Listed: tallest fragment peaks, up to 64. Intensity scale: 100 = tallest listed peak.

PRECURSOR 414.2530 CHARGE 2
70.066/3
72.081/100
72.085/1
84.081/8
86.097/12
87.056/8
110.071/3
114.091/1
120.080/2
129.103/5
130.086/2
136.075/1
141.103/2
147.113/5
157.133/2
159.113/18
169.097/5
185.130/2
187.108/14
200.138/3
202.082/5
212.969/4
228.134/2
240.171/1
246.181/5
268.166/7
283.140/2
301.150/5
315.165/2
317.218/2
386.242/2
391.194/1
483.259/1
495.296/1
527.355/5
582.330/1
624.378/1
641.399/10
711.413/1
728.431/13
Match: VSNIPAVK
Assignment confidence: 70%
Competing matches: VSNLPAVK, probability 30%
I/L variants: identical fragment masses.
Ion assignments (top candidate):
| m/z | ion |
|---|---|
| 147.113 | y1 +K |
| 246.181 | y2 +V |
| 317.218 | y3 +A |
| 527.355 | y5 +IP |
| 641.399 | y6 +N |
| 728.431 | y7 +S |
| 187.108 | b2 +VS |
| 301.150 | b3 +N |
| 582.330 | b6 +IPA |
| 129.103 | y1-H2O |
| 130.086 | y1-NH3 |
| 169.097 | b2-H2O |
| 283.140 | b3-H2O |
| 159.113 | a2 |
| 200.138 | int. NI-CO |
| 202.082 | int. SN |
| 228.134 | int. NI |
| 268.166 | int. PAV |
| 315.165 | int. SNI |
| 70.066 | immonium P |
| 72.081 | immonium V |
| 84.081 | immonium K-NH3 |
| 86.097 | immonium L/I |
| 87.056 | immonium N |

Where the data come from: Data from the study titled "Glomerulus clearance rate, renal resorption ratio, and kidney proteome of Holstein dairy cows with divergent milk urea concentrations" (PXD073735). The biological source of the sample is Bos taurus. Conditions of this sample: strain: German Holstein; material: kidney cortex and medulla; medium: total mixed ration, 15% crude protein. The digestion used trypsin. The instrument in this experiment was Q Exactive HF.